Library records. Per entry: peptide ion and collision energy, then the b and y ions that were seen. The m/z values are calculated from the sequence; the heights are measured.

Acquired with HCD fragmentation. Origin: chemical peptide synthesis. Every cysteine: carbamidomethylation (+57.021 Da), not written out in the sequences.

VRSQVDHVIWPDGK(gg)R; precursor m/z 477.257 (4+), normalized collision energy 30
175.119 / 9 y1; 209.132 / 10 y2^2+; 237.643 / 4 y3^2+; 343.683 / 19 y5^2+; 407.556 / 7 b10^3+
407.888 / 3 y9^3+; 411.714 / 80 b7^2+; 417.257 / 17 y2; 436.722 / 2 y6^2+; 461.249 / 100 b8^2+
471.267 / 5 b4; 474.278 / 38 y3; 478.249 / 3 b12^3+; 517.791 / 78 b9^2+; 570.336 / 2 b5
589.305 / 35 y4; 610.830 / 23 b10^2+; 611.328 / 24 y9^2+; 685.363 / 16 b6; 686.358 / 32 y5
716.870 / 2 b12^2+; 822.422 / 16 b7; 921.490 / 4 b8; 1034.574 / 6 b9

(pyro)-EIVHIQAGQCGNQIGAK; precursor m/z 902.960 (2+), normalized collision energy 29
147.113 / 13 y1; 218.150 / 9 y2; 275.171 / 45 y3; 388.255 / 20 y4; 461.251 / 100 b4
479.759 / 1 b9^2+; 516.314 / 5 y5; 559.774 / 3 b10^2+; 574.335 / 37 b5; 630.357 / 3 y6
687.378 / 7 y7; 702.393 / 33 b6; 709.336 / 12 b13^2+; 741.368 / 26 y14^2+; 765.878 / 2 b14^2+
773.430 / 21 b7; 790.902 / 4 y15^2+; 830.452 / 5 b8; 847.409 / 9 y8; 958.510 / 11 b9
975.468 / 2 y9; 1032.489 / 19 y10; 1103.526 / 20 y11; 1118.541 / 4 b10; 1175.563 / 2 b11
1231.585 / 23 y12; 1289.606 / 5 b12; 1344.669 / 13 y13; 1417.664 / 7 b13; 1530.748 / 5 b14
1658.807 / 1 b16

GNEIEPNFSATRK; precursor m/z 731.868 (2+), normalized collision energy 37
172.072 / 37 b2; 301.114 / 54 b3; 303.214 / 1 y2; 404.262 / 3 y3; 414.198 / 2 b4
460.751 / 6 y8^2+; 475.299 / 4 y4; 562.331 / 11 y5; 709.399 / 8 y6; 823.442 / 8 y7
920.495 / 100 y8; 1049.537 / 30 y9; 1162.621 / 8 y10; 1291.664 / 1 y11

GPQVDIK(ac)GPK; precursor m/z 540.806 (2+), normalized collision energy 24
155.081 / 22 b2; 244.166 / 3 y2; 283.140 / 33 b3; 301.187 / 29 y3; 382.208 / 26 b4
463.769 / 11 y8^2+; 471.293 / 18 y4; 497.235 / 9 b5; 512.295 / 34 y9^2+; 584.377 / 18 y5
610.320 / 5 b6; 699.404 / 94 y6; 780.425 / 13 b7; 798.472 / 100 y7; 837.446 / 3 b8
926.531 / 46 y8

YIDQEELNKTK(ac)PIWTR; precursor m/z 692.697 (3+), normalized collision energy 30
175.119 / 5 y1; 276.167 / 2 y2; 277.155 / 13 b2; 336.695 / 3 y5^2+; 392.182 / 5 b3
462.246 / 7 y3; 520.240 / 1 b4; 536.319 / 4 y8^2+; 575.330 / 1 y4; 593.341 / 7 y9^2+
649.883 / 7 y10^2+; 672.383 / 46 y5; 714.404 / 11 y11^2+; 778.925 / 14 y12^2+; 842.488 / 10 y6
842.954 / 13 y13^2+; 900.468 / 100 y14^2+; 900.962 / 44 b14^2+; 943.536 / 16 y7; 957.010 / 12 y15^2+
1071.631 / 5 y8; 1185.674 / 8 y9; 1234.595 / 1 b10; 1298.758 / 3 y10

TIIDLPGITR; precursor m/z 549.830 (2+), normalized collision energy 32
175.119 / 3 y1; 215.139 / 57 b2; 272.166 / 5 y5^2+; 276.167 / 2 y2; 328.223 / 2 b3
328.708 / 3 y6^2+; 443.250 / 11 b4; 446.272 / 5 y4; 543.325 / 76 y5; 656.409 / 53 y6
771.436 / 58 y7; 884.520 / 100 y8